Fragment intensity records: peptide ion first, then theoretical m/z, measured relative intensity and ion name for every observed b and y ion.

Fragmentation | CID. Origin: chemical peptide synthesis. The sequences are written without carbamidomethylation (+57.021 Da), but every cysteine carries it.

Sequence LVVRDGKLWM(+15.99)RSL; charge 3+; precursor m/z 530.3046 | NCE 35
188.121 : 1 (y3^2+);
213.160 : 91 (b2);
219.134 : 10 (y2);
234.668 : 1 (b4^2+);
261.639 : 3 (y4^2+);
312.228 : 11 (b3);
320.692 : 7 (b6^2+);
354.679 : 119 (y5^2+);
375.235 : 58 (y3);
384.740 : 68 (b7^2+);
411.221 : 186 (y6^2+);
441.282 : 458 (b8^2+);
468.329 : 35 (b4);
475.268 : 39 (y7^2+);
503.779 : 999 (y8^2+);
522.270 : 288 (y4);
534.322 : 25 (b9^2+);
561.292 : 27 (y9^2+);
583.356 : 762 (b5);
607.839 : 33 (b10^2+);
639.343 : 56 (y10^2+);
640.378 : 41 (b6);
685.890 : 25 (b11^2+);
688.877 : 463 (y11^2+);
708.350 : 581 (y5);
729.406 : 81 (b12^2+);
738.411 : 251 (y12^2+);
768.473 : 513 (b7);
821.434 : 212 (y6);
881.557 : 63 (b8);
949.529 : 2 (y7);
1006.550 : 11 (y8);
1121.577 : 5 (y9)

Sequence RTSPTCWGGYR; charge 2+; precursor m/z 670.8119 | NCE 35
258.156 : 80 (b2);
272.148 : 23 (b5^2+);
338.182 : 25 (y2);
345.188 : 188 (b3);
352.163 : 12 (b6^2+);
395.204 : 72 (y3);
442.241 : 165 (b4);
445.203 : 24 (b7^2+);
450.195 : 36 (y7^2+);
452.225 : 162 (y4);
502.224 : 53 (b9^2+);
542.237 : 98 (y9^2+);
543.289 : 266 (b5);
583.756 : 32 (b10^2+);
592.761 : 49 (y10^2+);
638.305 : 348 (y5);
703.319 : 334 (b6);
798.335 : 202 (y6);
889.398 : 500 (b7);
899.383 : 101 (y7);
946.420 : 396 (b8);
996.436 : 597 (y8);
1003.441 : 575 (b9);
1083.468 : 589 (y9);
1166.505 : 819 (b10);
1184.515 : 999 (y10)

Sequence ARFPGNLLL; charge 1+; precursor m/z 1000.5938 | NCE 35
358.270 : 18 (y3);
375.214 : 135 (b3);
472.267 : 4 (b4);
472.313 : 4 (y4);
529.288 : 166 (b5);
529.334 : 166 (y5);
626.387 : 465 (y6);
643.331 : 180 (b6);
756.415 : 254 (b7);
773.456 : 444 (y7);
869.499 : 999 (b8);
929.557 : 68 (y8)

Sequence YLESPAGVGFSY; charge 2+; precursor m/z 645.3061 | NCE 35
182.081 : 12 (y1);
269.113 : 237 (y2);
277.155 : 68 (b2);
406.197 : 67 (b3);
416.182 : 21 (y3);
473.203 : 486 (y4);
493.229 : 226 (b4);
572.271 : 36 (y5);
590.282 : 12 (b5);
629.293 : 126 (y6);
661.319 : 72 (b6);
700.330 : 12 (y7);
718.341 : 37 (b7);
797.383 : 326 (y8);
817.409 : 999 (b8);
874.430 : 51 (b9);
884.415 : 126 (y9);
1013.457 : 9 (y10);
1021.499 : 171 (b10);
1108.531 : 111 (b11);
1126.542 : 1 (y11)

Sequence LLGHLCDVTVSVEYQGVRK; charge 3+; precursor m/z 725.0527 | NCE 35
211.132 : 4 (b4^2+);
227.175 : 22 (b2);
230.156 : 23 (y4^2+);
284.197 : 16 (b3);
294.185 : 10 (y5^2+);
303.214 : 47 (y2);
375.716 : 63 (y6^2+);
402.282 : 16 (y3);
405.202 : 18 (b7^2+);
421.256 : 101 (b4);
440.238 : 49 (y7^2+);
459.304 : 203 (y4);
489.772 : 68 (y8^2+);
505.260 : 79 (b9^2+);
533.288 : 154 (y9^2+);
534.340 : 151 (b5);
554.795 : 41 (b10^2+);
582.822 : 81 (y10^2+);
587.362 : 165 (y5);
598.311 : 54 (b11^2+);
633.346 : 110 (y11^2+);
682.880 : 155 (y12^2+);
694.370 : 72 (b6);
712.366 : 61 (b13^2+);
740.394 : 56 (y13^2+);
750.426 : 287 (y6);
793.898 : 13 (b14^2+);
809.397 : 104 (b7);
820.409 : 685 (y14^2+);
857.927 : 176 (b15^2+);
876.951 : 896 (y15^2+);
879.468 : 420 (y7);
886.438 : 23 (b16^2+);
908.466 : 130 (b8);
945.481 : 154 (y16^2+);
973.991 : 999 (y17^2+);
978.537 : 143 (y8);
1009.514 : 111 (b9);
1014.023 : 158 (b18^2+);
1030.533 : 34 (y18^2+);
1065.569 : 272 (y9);
1108.582 : 113 (b10);
1164.637 : 51 (y10);
1195.614 : 41 (b11);
1265.685 : 38 (y11);
1294.682 : 21 (b12);
1364.753 : 11 (y12);
1423.725 : 25 (b13);
1479.780 : 5 (y13);
1586.788 : 3 (b14);
1639.811 : 4 (y14);
1714.847 : 1 (b15)

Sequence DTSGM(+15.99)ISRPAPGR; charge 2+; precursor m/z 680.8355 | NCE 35
217.082 : 1 (b2);
232.140 : 2 (y2);
304.114 : 1 (b3);
327.196 : 5 (y6^2+);
329.193 : 34 (y3);
370.712 : 4 (y7^2+);
400.230 : 7 (y4);
427.254 : 13 (y8^2+);
481.224 : 2 (b9^2+);
497.283 : 146 (y5);
500.771 : 6 (y9^2+);
508.171 : 15 (b5);
516.743 : 4 (b10^2+);
529.282 : 7 (y10^2+);
565.269 : 3 (b11^2+);
572.798 : 24 (y11^2+);
593.780 : 7 (b12^2+);
621.255 : 36 (b6);
623.322 : 999 (y12^2+);
653.384 : 18 (y6);
708.287 : 4 (b7);
740.416 : 5 (y7);
853.500 : 5 (y8);
864.388 : 69 (b8);
961.441 : 2 (b9);
1000.536 : 1 (y9);
1032.478 : 52 (b10);
1129.531 : 2 (b11);
1186.552 : 16 (b12)

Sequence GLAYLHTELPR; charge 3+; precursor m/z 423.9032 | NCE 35
171.113 : 788 (b2);
175.119 : 15 (y1);
193.132 : 2 (y3^2+);
242.150 : 212 (b3);
272.172 : 28 (y2);
308.177 : 31 (y5^2+);
328.182 : 11 (b6^2+);
378.706 : 27 (b7^2+);
385.256 : 84 (y3);
405.213 : 235 (b4);
443.227 : 35 (b8^2+);
499.769 : 15 (b9^2+);
514.298 : 39 (y4);
514.780 : 999 (y8^2+);
518.297 : 26 (b5);
606.840 : 9 (y10^2+);
615.346 : 39 (y5);
655.356 : 11 (b6);
752.405 : 8 (y6);
756.404 : 1 (b7);
865.489 : 2 (y7);
885.446 : 2 (b8);
1028.552 : 1 (y8)

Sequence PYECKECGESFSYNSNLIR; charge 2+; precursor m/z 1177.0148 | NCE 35
390.166 : 43 (b3);
401.287 : 46 (y3);
515.330 : 85 (y4);
550.197 : 122 (b4);
577.218 : 2 (b9^2+);
600.804 : 2 (y10^2+);
602.362 : 180 (y5);
665.325 : 5 (y11^2+);
678.292 : 248 (b5);
694.268 : 5 (b11^2+);
716.405 : 258 (y6);
773.851 : 5 (y13^2+);
807.334 : 154 (b6);
838.373 : 28 (y14^2+);
876.337 : 59 (b14^2+);
879.468 : 288 (y7);
902.420 : 125 (y15^2+);
919.853 : 15 (b15^2+);
966.500 : 715 (y8);
967.365 : 415 (b7);
976.875 : 5 (b16^2+);
982.435 : 563 (y16^2+);
1024.386 : 109 (b8);
1089.959 : 23 (b18^2+);
1113.569 : 586 (y9);
1128.488 : 133 (y18^2+);
1153.429 : 473 (b9);
1200.601 : 999 (y10);
1240.461 : 161 (b10);
1329.643 : 194 (y11);
1386.665 : 755 (y12);
1387.529 : 609 (b11);
1474.561 : 195 (b12);
1546.695 : 982 (y13);
1637.625 : 161 (b13);
1675.738 : 675 (y14);
1751.668 : 95 (b14);
1803.833 : 158 (y15);
1838.700 : 31 (b15);
1952.743 : 45 (b16);
1963.864 : 70 (y16)

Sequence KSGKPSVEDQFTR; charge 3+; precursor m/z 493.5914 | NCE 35
175.119 : 11 (y1);
201.129 : 1 (b4^2+);
212.121 : 1 (y3^2+);
216.134 : 4 (b2);
249.655 : 1 (b5^2+);
273.156 : 14 (b3);
276.150 : 30 (y4^2+);
276.167 : 30 (y2);
293.171 : 2 (b6^2+);
333.664 : 28 (y5^2+);
342.706 : 15 (b7^2+);
398.185 : 11 (y6^2+);
401.251 : 15 (b4);
407.227 : 25 (b8^2+);
423.235 : 67 (y3);
447.719 : 7 (y7^2+);
464.740 : 73 (b9^2+);
498.303 : 2 (b5);
528.770 : 16 (b10^2+);
539.762 : 63 (y9^2+);
551.294 : 105 (y4);
585.336 : 5 (b6);
602.304 : 5 (b11^2+);
603.809 : 22 (y10^2+);
632.320 : 106 (y11^2+);
652.828 : 10 (b12^2+);
666.321 : 152 (y5);
675.836 : 999 (y12^2+);
684.404 : 12 (b7);
795.363 : 72 (y6);
813.446 : 5 (b8);
894.432 : 13 (y7);
928.473 : 3 (b9);
981.464 : 4 (y8);
1078.516 : 87 (y9);
1206.611 : 1 (y10)

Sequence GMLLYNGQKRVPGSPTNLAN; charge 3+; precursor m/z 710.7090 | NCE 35
204.098 : 4 (y2);
302.153 : 7 (b3);
317.182 : 3 (y3);
415.237 : 6 (b4);
431.225 : 2 (y4);
503.263 : 1 (b9^2+);
532.273 : 3 (y5);
563.304 : 3 (y11^2+);
578.301 : 5 (b5);
581.313 : 7 (b10^2+);
630.848 : 61 (b11^2+);
691.381 : 9 (y13^2+);
692.344 : 9 (b6);
716.357 : 1 (y7);
719.892 : 3 (y14^2+);
749.365 : 2 (b7);
751.401 : 50 (b14^2+);
773.379 : 4 (y8);
776.913 : 7 (y15^2+);
799.927 : 3 (b15^2+);
850.451 : 24 (b16^2+);
858.445 : 33 (y16^2+);
870.432 : 29 (y9);
877.424 : 4 (b8);
907.473 : 194 (b17^2+);
914.987 : 22 (y17^2+);
964.015 : 376 (b18^2+);
969.500 : 1 (y10);
971.529 : 20 (y18^2+);
999.533 : 999 (b19^2+);
1005.519 : 2 (b9);
1037.049 : 1 (y19^2+);
1125.601 : 1 (y11);
1161.620 : 1 (b10);
1260.688 : 1 (b11);
1357.741 : 1 (b12)

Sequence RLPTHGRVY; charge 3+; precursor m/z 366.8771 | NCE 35
182.081 : 237 (y1);
184.126 : 21 (b3^2+);
219.129 : 11 (y3^2+);
234.650 : 67 (b4^2+);
270.192 : 434 (b2);
281.150 : 115 (y2);
303.180 : 223 (b5^2+);
316.169 : 677 (y5^2+);
331.690 : 83 (b6^2+);
366.693 : 8 (y6^2+);
367.245 : 10 (b3);
409.741 : 104 (b7^2+);
415.219 : 73 (y7^2+);
437.251 : 38 (y3);
459.275 : 269 (b8^2+);
468.293 : 658 (b4);
494.272 : 999 (y4);
605.352 : 6 (b5);
631.331 : 161 (y5);
662.373 : 1 (b6);
732.379 : 16 (y6);
829.432 : 17 (y7)

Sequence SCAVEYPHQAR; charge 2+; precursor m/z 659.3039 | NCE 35
246.156 : 87 (y2);
248.070 : 101 (b2);
319.107 : 197 (b3);
374.215 : 128 (y3);
386.198 : 40 (y6^2+);
418.175 : 193 (b4);
450.720 : 7 (y7^2+);
500.254 : 69 (y8^2+);
511.274 : 127 (y4);
535.773 : 117 (y9^2+);
536.729 : 542 (b9^2+);
547.218 : 194 (b5);
608.326 : 999 (y5);
615.788 : 103 (y10^2+);
710.281 : 140 (b6);
771.390 : 777 (y6);
807.334 : 16 (b7);
900.432 : 675 (y7);
944.393 : 116 (b8);
999.501 : 255 (y8);
1070.538 : 151 (y9);
1072.452 : 111 (b9);
1143.489 : 91 (b10)

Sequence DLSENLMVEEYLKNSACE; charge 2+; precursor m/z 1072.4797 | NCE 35
308.091 : 131 (y2);
316.150 : 2 (b3);
379.128 : 72 (y3);
445.193 : 9 (b4);
466.160 : 47 (y4);
557.248 : 48 (y9^2+);
559.236 : 39 (b5);
580.203 : 162 (y5);
671.303 : 20 (y11^2+);
672.320 : 162 (b6);
708.298 : 999 (y6);
782.882 : 23 (b13^2+);
793.365 : 16 (y13^2+);
803.360 : 179 (b7);
821.382 : 453 (y7);
839.903 : 37 (b14^2+);
850.387 : 14 (y14^2+);
883.419 : 111 (b15^2+);
902.429 : 230 (b8);
914.908 : 59 (y15^2+);
918.938 : 150 (b16^2+);
958.424 : 97 (y16^2+);
984.445 : 484 (y8);
998.953 : 585 (b17^2+);
1014.966 : 230 (y17^2+);
1031.471 : 221 (b9);
1113.488 : 371 (y9);
1160.514 : 190 (b10);
1242.531 : 780 (y10);
1323.577 : 386 (b11);
1341.599 : 448 (y11);
1436.661 : 605 (b12);
1472.640 : 338 (y12);
1564.756 : 202 (b13);
1585.724 : 75 (y13);
1678.799 : 135 (b14);
1699.767 : 58 (y14);
1765.831 : 180 (b15);
1828.809 : 2 (y15);
1836.868 : 698 (b16);
1915.841 : 3 (y16);
1996.899 : 2 (b17)

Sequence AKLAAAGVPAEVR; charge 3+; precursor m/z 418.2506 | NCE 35
157.115 : 2 (b3^2+);
175.119 : 1 (y1);
200.139 : 19 (b2);
202.119 : 1 (y3^2+);
228.152 : 2 (b5^2+);
263.671 : 1 (b6^2+);
274.187 : 6 (y2);
286.164 : 999 (y5^2+);
292.182 : 9 (b7^2+);
313.223 : 3 (b3);
335.698 : 6 (y6^2+);
341.716 : 476 (b8^2+);
364.208 : 5 (y7^2+);
384.261 : 17 (b4);
390.242 : 10 (b9^2+);
403.230 : 10 (y3);
425.761 : 2 (b10^2+);
435.246 : 2 (y9^2+);
455.298 : 7 (b5);
474.267 : 20 (y4);
490.282 : 6 (b11^2+);
526.335 : 10 (b6);
527.306 : 6 (y11^2+);
571.320 : 461 (y5);
583.356 : 75 (b7);
591.354 : 2 (y12^2+);
670.388 : 1 (y6);
682.425 : 301 (b8);
727.410 : 1 (y7);
779.477 : 1 (b9);
850.515 : 1 (b10)